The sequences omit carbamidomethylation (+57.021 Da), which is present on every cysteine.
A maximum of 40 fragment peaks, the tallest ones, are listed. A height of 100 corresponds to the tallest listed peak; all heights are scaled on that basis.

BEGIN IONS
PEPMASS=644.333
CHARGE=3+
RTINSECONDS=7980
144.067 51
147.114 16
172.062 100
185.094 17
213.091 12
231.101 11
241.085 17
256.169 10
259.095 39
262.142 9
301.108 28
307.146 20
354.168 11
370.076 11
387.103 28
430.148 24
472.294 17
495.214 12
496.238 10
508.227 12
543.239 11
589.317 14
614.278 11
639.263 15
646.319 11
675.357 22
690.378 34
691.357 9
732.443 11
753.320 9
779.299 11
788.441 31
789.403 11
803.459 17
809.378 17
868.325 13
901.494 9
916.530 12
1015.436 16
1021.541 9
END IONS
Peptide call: DPSFTHAMQLLTAEIEK (fairly high, 90%)
Modifications: none
Formula: C85H135N21O28S
Monoisotopic mass: 1929.9506 Da
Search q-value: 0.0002
Protein's organism: Homo sapiens
Neutral mass: 1929.977 Da
Peptide ends: one end was not made by the enzyme
Residues whose order the peaks leave open: D1-P2, S3-Q9, A13-E16
Annotation:
  147.11 y1
  589.32 y5
  690.38 y6
  803.46 y7
  916.53 y8
  213.09 b2
  1015.44 b9
  508.23 b9++
  185.09 a2

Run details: Sample from Homo sapiens. Conditions of this sample: strain: HK-2; material: cells. The peptides come from proteins digested with trypsin. For these measurements the instrument was Q Exactive and fragmentation was done by HCD.